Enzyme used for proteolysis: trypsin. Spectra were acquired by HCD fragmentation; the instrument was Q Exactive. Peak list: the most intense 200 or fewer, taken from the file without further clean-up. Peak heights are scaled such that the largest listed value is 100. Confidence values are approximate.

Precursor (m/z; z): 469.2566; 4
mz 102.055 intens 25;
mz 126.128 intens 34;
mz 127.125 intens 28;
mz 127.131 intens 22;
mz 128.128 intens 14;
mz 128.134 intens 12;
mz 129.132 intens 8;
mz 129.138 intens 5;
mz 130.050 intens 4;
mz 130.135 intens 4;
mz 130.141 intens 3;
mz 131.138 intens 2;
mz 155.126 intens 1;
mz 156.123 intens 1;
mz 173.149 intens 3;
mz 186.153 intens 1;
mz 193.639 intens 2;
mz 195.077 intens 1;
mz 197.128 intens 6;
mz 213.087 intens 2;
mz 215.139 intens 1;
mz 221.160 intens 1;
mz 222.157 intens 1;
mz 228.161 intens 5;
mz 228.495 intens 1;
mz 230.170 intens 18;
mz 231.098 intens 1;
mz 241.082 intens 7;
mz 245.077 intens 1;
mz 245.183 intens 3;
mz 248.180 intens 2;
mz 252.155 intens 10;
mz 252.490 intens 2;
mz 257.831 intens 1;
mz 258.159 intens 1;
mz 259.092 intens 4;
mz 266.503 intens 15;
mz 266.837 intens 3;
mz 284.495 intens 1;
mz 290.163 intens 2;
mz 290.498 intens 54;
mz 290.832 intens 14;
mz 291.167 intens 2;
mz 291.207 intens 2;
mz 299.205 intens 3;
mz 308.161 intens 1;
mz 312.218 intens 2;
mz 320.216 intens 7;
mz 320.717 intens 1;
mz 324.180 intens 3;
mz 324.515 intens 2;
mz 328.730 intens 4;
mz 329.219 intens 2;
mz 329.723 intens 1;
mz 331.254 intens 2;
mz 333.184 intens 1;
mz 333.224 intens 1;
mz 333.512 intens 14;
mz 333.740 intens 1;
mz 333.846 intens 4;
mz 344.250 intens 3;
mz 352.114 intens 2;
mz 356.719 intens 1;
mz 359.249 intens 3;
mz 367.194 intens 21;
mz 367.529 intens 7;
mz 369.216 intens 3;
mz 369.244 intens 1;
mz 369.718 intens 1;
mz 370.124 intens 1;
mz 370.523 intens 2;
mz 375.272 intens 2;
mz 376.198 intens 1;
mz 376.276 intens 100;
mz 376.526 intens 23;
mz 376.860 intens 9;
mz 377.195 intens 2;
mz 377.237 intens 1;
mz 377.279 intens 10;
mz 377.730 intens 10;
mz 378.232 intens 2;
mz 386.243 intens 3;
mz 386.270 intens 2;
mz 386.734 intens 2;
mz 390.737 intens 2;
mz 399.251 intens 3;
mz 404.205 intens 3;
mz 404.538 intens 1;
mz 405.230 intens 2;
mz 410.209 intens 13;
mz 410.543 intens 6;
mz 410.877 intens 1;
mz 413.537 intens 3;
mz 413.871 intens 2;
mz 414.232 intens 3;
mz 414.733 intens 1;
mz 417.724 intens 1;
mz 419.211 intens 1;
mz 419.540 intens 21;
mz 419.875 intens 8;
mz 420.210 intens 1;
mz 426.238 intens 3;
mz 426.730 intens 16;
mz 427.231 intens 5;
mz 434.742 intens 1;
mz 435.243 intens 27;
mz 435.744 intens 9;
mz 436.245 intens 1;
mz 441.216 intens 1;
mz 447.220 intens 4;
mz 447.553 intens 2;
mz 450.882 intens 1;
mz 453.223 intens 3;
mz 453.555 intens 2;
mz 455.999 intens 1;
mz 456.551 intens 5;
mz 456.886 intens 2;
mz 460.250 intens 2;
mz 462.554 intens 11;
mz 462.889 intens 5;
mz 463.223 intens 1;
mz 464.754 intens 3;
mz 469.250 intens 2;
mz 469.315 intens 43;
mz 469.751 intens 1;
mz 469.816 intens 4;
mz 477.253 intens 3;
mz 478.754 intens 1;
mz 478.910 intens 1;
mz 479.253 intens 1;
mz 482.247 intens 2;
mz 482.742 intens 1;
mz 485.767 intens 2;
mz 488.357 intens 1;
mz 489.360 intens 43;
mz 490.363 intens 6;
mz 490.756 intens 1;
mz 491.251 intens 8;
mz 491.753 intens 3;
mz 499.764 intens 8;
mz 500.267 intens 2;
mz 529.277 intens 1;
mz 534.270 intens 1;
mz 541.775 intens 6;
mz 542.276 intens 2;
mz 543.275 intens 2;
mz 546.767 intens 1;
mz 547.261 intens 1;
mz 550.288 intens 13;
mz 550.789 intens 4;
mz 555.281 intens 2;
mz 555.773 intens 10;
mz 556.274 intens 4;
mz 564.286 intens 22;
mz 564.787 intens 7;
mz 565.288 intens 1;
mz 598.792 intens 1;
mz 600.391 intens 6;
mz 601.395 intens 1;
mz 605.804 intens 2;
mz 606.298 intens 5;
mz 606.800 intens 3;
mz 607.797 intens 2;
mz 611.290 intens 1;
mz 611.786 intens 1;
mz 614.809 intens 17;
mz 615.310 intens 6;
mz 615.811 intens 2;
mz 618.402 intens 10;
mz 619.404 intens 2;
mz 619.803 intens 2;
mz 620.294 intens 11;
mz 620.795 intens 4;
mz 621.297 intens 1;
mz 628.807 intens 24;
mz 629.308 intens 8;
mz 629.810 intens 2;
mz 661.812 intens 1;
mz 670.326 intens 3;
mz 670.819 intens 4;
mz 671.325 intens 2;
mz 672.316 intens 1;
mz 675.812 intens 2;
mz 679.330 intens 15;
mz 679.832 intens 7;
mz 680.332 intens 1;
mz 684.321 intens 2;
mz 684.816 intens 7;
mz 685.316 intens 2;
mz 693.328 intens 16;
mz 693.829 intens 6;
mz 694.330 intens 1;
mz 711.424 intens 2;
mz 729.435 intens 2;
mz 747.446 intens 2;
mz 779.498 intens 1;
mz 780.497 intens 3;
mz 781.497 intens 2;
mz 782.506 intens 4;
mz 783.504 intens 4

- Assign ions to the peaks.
  imm(E) 102.055
reporter 126.128
reporter 127.125
reporter 127.131
reporter 128.128
reporter 128.134
reporter 129.132
reporter 129.138
reporter 130.135
reporter 130.141
reporter 131.138
b1^2 193.639
tag ion 230.170
int EE-CO 231.098
int EE-H2O 241.082
int DE 245.077
y2^2 245.183
b4^3 252.155
b4^3+i 252.490
int EE 259.092
b5^3 290.498
b5^3+i 290.832
b5^3+2i 291.167
b3^2 320.216
b3^2+i 320.717
b6^3 333.512
b6^3+i 333.846
y1-NH3 359.249
b4-NH3^2 369.216
b4-NH3^2+i 369.718
y1 376.276
b7^3 376.526
b7^3+i 376.860
b7^3+2i 377.195
b4^2 377.730
b4^2+i 378.232
b1 386.270
b8^3 419.540
b8^3+i 419.875
b8^3+2i 420.210
b5-H2O^2 426.238
b5-NH3^2 426.730
b5-NH3^2+i 427.231
b5^2 435.243
b5^2+i 435.744
b5^2+2i 436.245
b9^3 462.554
b9^3+i 462.889
b9^3+2i 463.223
parent-H2O^4 464.754
y2 489.360
y2+i 490.363
b6-H2O^2 490.756
b6-NH3^2 491.251
b6-NH3^2+i 491.753
b6^2 499.764
b6^2+i 500.267
b7-H2O^2 555.281
b7-NH3^2 555.773
b7-NH3^2+i 556.274
b7^2 564.286
b7^2+i 564.787
b7^2+2i 565.288
y3-H2O 600.391
y3-H2O+i 601.395
y3 618.402
y3+i 619.404
b8-H2O^2 619.803
b8-NH3^2 620.294
b8-NH3^2+i 620.795
b8-NH3^2+2i 621.297
b8^2 628.807
b8^2+i 629.308
b8^2+2i 629.810
b9-H2O^2 684.321
b9-NH3^2 684.816
b9-NH3^2+i 685.316
b9^2 693.328
b9^2+i 693.829
b9^2+2i 694.330
y4-H2O 729.435
y4 747.446

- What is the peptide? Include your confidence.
  [TMT6plex]-RPRDDEEEELK[TMT6plex] (prob. 0.99)

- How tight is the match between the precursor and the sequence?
  Against the calculated m/z of 469.2560, the error is +1.4 ppm.

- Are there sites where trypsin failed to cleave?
  After R3; 1 in total.

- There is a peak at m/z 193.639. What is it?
  mz=193.639; ion=b1^2; description=the first residue (R), charge 2+